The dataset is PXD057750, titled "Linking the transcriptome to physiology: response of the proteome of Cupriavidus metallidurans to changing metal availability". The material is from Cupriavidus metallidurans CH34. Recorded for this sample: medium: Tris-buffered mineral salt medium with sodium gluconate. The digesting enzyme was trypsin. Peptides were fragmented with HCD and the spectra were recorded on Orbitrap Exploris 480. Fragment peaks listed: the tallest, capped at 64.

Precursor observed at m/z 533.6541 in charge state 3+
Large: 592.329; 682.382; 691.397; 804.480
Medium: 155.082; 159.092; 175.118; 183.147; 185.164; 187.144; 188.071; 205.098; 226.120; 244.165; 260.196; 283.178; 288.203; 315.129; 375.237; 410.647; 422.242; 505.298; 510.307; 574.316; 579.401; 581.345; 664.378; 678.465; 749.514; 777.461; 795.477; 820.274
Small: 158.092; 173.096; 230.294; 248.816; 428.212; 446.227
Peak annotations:
260.196 → y2
505.298 → y5
592.329 → y6
691.397 → y7
804.480 → y8
510.307 → b5
581.345 → b6
682.382 → b7
795.477 → b8
574.316 → y6-H2O
226.120 → b2-NH3
664.378 → b7-H2O
777.461 → b8-H2O
155.082 → GP internal
Top hit: GK[+57.0215]GPIATILVSSGTLK [0.45] / [+57.0215]-GKGPIATILVSSGTLK [0.30] / anything else [0.25]
Precursor neutral mass: 1597.940 Da